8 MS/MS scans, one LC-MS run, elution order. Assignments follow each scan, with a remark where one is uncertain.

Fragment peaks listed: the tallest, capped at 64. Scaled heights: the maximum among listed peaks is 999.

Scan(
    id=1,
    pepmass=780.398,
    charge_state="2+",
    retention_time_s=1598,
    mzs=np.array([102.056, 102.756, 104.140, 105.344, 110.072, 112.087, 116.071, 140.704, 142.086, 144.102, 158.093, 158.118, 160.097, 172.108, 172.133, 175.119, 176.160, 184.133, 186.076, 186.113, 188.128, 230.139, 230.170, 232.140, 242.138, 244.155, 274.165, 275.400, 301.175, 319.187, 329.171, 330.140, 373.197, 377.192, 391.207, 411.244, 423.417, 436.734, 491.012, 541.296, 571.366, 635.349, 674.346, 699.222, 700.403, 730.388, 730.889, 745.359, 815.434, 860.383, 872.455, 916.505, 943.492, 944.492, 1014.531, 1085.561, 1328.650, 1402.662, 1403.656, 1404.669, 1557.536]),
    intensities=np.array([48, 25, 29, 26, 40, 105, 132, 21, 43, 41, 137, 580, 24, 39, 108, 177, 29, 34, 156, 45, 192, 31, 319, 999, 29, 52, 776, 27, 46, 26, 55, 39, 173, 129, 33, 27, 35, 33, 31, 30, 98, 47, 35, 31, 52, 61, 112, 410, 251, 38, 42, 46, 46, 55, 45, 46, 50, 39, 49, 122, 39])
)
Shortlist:
1. (tmt)-IK(succ)EDGAAAQDGR	good, 90%
Calculated mass: 1558.7790 Da
Bonds covered: 9 of 11
Annotation: y1 = 175.119, y2 = 232.140, y8 = 745.359, y9 = 860.383, b2 = 571.366, b3 = 700.403, b4 = 815.434, b5 = 872.455, b6 = 943.492, b7 = 1014.531, b8 = 1085.561, b10 = 1328.650, y1-NH3 = 158.093, y3-NH3 = 330.140, imm E = 102.056, imm R-NH3 = 112.087, whole tag = 230.170, b6+i = 944.492

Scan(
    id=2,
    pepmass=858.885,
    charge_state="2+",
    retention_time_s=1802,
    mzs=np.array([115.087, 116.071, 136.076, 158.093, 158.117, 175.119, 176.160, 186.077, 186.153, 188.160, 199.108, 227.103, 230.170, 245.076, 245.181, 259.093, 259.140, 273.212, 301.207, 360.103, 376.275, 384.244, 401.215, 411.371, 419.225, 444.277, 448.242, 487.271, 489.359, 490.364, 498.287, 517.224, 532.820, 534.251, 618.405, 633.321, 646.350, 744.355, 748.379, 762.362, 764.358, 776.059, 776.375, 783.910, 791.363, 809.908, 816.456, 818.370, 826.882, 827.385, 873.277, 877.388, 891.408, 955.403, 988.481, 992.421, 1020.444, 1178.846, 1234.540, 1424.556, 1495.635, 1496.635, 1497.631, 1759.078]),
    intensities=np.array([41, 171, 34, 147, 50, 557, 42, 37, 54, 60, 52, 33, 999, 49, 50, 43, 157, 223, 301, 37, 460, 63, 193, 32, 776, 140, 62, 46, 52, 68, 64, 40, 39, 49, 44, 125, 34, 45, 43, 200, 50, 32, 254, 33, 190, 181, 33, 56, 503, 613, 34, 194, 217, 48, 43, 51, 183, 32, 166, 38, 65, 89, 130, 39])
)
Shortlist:
1. (tmt)-AM(ox)NYDDEVDE(me)TR	good, 90%
Calculated mass: 1715.7511 Da
Bonds covered: 9 of 11
Protein's organism: Mus musculus
Annotation: y1 = 175.119, y3 = 419.225, y4 = 534.251, y5 = 633.321, y6 = 762.362, y7 = 877.388, y8 = 992.421, b1 = 301.207, b2 = 448.242, b6 = 955.403, y1-NH3 = 158.093, y2-NH3 = 259.140, y3-H2O = 401.215, y4-NH3 = 517.224, y6-H2O = 744.355, b2-CH4SO = 384.244, b3-CH4SO = 498.287, b5-CH4SO = 776.375, b6-CH4SO = 891.408, b7-CH4SO = 1020.444, b9-CH4SO = 1234.540, a1 = 273.212, prec-CH4SO^2 = 826.882, int(DDE) = 360.103, imm Y = 136.076, whole tag = 230.170, prec-CH4SO^2+i = 827.385

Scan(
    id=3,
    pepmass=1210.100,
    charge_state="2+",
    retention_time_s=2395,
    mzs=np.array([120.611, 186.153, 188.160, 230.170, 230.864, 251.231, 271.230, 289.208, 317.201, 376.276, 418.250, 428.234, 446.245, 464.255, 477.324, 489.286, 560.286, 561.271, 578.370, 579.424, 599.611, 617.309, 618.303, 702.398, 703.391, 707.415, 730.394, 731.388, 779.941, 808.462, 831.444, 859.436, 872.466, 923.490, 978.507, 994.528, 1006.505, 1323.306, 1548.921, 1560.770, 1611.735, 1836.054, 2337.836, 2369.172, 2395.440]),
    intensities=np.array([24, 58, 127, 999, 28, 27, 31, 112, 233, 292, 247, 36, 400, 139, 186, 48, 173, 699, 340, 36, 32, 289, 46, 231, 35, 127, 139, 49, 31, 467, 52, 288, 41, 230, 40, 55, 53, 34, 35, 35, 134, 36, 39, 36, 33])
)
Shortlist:
1. (tmt)-SENGLEFTSSGSAN(deam)TETTK(tmt)	firm, 99%
Calculated mass: 2418.1804 Da
Bonds covered: 14 of 18
Protein's organism: Mus musculus
Annotation: y1 = 376.276, y2 = 477.324, y3 = 578.370, y4 = 707.415, y5 = 808.462, y6 = 923.490, y7 = 994.528, y13 = 1560.770, b1 = 317.201, b2 = 446.245, b3 = 560.286, b4 = 617.309, b5 = 730.394, b6 = 859.436, b7 = 1006.505, b14 = 1611.735, b2-H2O = 428.234, a1 = 289.208, a2 = 418.250, a5 = 702.398, a6 = 831.444, a7 = 978.507, whole tag = 230.170

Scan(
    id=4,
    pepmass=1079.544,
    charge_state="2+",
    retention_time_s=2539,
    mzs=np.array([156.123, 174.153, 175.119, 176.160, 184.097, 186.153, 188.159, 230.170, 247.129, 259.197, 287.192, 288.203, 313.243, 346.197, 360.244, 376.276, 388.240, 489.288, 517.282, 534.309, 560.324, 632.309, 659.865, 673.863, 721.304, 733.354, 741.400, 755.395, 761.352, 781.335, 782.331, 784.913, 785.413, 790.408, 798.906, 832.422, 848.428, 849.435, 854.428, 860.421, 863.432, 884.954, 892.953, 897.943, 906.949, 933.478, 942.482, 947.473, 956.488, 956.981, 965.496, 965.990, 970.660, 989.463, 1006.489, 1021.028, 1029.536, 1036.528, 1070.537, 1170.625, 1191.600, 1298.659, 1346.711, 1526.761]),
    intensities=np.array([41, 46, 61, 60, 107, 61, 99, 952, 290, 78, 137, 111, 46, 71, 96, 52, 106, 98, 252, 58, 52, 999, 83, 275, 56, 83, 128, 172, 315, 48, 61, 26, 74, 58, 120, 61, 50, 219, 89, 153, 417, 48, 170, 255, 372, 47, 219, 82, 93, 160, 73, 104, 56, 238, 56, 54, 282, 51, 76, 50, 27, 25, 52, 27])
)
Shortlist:
1. (tmt)-GTEDEVEK(succ)YSESVK(tmt)	fair, 80%
2. anything else	speculative, 20%
Annotation: y1 = 376.276, y8 = 1298.659, b1 = 287.192, b2 = 388.240, b3 = 517.282, b4 = 632.309, b5 = 761.352, b6 = 860.421, b7 = 989.463, a1 = 259.197, a2 = 360.244, a3 = 489.288, a5 = 733.354, a6 = 832.422, prec-H2O^2 = 1070.537, whole tag = 230.170

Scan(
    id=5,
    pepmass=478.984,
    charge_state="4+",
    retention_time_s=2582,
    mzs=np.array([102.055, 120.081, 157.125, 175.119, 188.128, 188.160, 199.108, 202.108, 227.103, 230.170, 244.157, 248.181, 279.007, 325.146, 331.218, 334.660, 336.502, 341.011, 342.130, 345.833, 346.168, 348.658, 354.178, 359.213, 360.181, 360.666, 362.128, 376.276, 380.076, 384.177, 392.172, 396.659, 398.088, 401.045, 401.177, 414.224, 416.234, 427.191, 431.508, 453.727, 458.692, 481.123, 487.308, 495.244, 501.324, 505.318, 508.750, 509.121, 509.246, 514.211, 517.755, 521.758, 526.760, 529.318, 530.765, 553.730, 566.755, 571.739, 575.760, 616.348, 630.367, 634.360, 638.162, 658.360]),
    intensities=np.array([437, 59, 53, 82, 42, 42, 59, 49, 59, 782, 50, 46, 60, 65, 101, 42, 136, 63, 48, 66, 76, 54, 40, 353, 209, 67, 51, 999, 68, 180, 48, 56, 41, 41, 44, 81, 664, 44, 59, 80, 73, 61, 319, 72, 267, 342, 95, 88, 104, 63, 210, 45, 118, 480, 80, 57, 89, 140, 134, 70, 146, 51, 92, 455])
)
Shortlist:
1. (tmt)-EGLELPEDEEEK(tmt) with a calcium ion in place of two protons (+37.947 Da) (unlocalised)	good, 90%
Annotation: y1 = 376.276, y2 = 505.318, y3 = 634.360, y4^2 = 401.177, y5^2 = 458.692, y7^2 = 571.739, b1 = 359.213, b2 = 416.234, b3 = 529.318, b4 = 658.360, y2-H2O = 487.308, y2-H2O^2 = 244.157, y3-H2O = 616.348, y4-H2O^2 = 392.172, y6-H2O^2 = 514.211, a1 = 331.218, a3 = 501.324, a4 = 630.367, int(PE-CO) = 199.108, int(PE) = 227.103, int(PED) = 342.130, int(PEDE(ca)) = 509.121, int(PEDE(ca)E) = 638.162, imm E = 102.055, whole tag = 230.170

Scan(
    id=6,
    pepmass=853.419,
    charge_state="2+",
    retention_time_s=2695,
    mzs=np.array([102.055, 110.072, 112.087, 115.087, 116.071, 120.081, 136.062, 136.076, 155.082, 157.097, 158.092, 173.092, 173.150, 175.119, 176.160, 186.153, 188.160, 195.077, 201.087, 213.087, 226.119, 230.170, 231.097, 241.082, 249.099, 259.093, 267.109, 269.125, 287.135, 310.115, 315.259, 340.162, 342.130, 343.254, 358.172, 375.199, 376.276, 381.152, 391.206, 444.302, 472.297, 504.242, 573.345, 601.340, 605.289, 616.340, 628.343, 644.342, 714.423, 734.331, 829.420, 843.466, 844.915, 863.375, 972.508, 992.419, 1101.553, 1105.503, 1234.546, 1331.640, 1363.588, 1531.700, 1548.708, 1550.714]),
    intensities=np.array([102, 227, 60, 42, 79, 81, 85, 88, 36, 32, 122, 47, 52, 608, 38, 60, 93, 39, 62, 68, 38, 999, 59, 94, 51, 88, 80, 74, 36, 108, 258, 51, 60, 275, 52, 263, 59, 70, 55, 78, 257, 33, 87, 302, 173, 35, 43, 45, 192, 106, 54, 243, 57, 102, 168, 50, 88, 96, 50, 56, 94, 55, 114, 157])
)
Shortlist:
1. (tmt)-IEELEEETEAER	fair, 75%
2. anything else	speculative, 25%
Annotation: y1 = 175.119, y3 = 375.199, y4 = 504.242, y5 = 605.289, y6 = 734.331, y7 = 863.375, y8 = 992.419, y9 = 1105.503, y10 = 1234.546, y11 = 1363.588, b1 = 343.254, b2 = 472.297, b3 = 601.340, b4 = 714.423, b5 = 843.466, b6 = 972.508, b7 = 1101.553, b9 = 1331.640, y1-NH3 = 158.092, y2-NH3 = 287.135, y3-NH3 = 358.172, a1 = 315.259, a2 = 444.302, a3 = 573.345, prec-NH3^2 = 844.915, int(EA-CO) = 173.092, int(EA) = 201.087, int(ET-H2O) = 213.087, int(ET) = 231.097, int(EE-H2O) = 241.082, int(EE) = 259.093, imm E = 102.055, imm R-NH3 = 112.087, whole tag = 230.170

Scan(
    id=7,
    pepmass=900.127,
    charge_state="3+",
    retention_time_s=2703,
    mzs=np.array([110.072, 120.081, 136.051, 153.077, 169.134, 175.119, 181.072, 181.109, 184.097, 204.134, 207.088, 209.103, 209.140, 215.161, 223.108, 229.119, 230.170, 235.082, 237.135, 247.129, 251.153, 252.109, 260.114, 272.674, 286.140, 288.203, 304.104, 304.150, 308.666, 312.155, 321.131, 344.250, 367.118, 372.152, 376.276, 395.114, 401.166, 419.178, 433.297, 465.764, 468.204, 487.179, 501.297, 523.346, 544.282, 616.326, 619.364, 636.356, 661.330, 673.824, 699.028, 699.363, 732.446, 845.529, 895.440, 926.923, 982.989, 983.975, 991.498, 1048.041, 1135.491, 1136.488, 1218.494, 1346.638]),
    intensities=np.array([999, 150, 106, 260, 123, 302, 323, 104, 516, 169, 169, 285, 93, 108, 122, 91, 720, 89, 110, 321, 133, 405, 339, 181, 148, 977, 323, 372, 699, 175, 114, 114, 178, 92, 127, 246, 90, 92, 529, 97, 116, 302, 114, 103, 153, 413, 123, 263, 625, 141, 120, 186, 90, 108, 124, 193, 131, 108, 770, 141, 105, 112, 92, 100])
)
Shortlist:
1. (tmt)-RDDQTLESGDK(succ)YDIIADGK(tmt) as its M+1 isotope	good, 90%
Calculated mass: 2696.3547 Da
Bonds covered: 9 of 18
Protein's organism: Mus musculus
Annotation: y1 = 376.276, y2 = 433.297, y4 = 619.364, y5 = 732.446, y6 = 845.529, b2 = 501.297, b2^2 = 251.153, b3 = 616.326, b3^2 = 308.666, b7^2 = 544.282, b10 = 1346.638, b10^2 = 673.824, b13^2 = 926.923, whole tag = 230.170

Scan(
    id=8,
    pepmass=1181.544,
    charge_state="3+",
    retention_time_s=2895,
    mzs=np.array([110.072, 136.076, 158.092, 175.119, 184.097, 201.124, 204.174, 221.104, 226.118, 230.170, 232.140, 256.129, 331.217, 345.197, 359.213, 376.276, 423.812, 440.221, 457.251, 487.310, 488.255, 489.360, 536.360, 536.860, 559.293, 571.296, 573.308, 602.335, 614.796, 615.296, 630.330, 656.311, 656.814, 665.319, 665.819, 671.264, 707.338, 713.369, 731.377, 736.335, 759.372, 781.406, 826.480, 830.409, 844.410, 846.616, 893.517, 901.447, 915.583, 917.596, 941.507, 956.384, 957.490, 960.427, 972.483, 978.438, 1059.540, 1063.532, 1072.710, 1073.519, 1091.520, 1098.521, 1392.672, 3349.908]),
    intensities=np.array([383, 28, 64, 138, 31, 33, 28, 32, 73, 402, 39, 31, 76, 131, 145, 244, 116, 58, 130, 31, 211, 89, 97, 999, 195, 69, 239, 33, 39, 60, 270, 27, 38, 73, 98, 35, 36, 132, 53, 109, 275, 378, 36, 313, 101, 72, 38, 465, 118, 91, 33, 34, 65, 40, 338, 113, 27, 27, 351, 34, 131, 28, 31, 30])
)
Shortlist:
1. (tmt)-DLDGTC(cam)SLHTTASTLDDDGNYTIMAANPQGR as its M+3 isotope	good, 90%
2. (tmt)-DLDGTC(cam)SLHTTASTLDDDGN(deam)YTIMAANPQGR as its M+2 isotope	speculative, 5%
Calculated mass: 3538.6143 Da
Bonds covered: 16 of 30
Annotation for the first candidate: y1 = 175.119, y2 = 232.140, y4 = 457.251, y5 = 571.296, y7 = 713.369, y8 = 844.410, y9 = 957.490, y13 = 1392.672, b1 = 345.197, b3 = 573.308, b4 = 630.330, b5 = 731.377, b7 = 978.438, b8 = 1091.520, b9^2 = 614.796, b10^2 = 665.319, y1-NH3 = 158.092, y4-NH3 = 440.221, b7-H2O = 960.427, b8-H2O = 1073.519, b10-H2O^2 = 656.311, a4 = 602.335, a8 = 1063.532, imm H = 110.072, imm Y = 136.076, whole tag = 230.170, b9^2+i = 615.296, b10-H2O^2+i = 656.814, b10^2+i = 665.819

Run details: Derived from Mus musculus. Sample details: strain: C57BL/6 background; material: tibialis anterior muscle; health: mixed: healthy and Duchenne muscular dystrophy models; multiplexed genotypes: wild type, mdx, mdx52 (3 mice each); fraction: IEF fraction 07. The peptides come from proteins digested with trypsin. Instrument used: Q Exactive. Fragmentation used: HCD.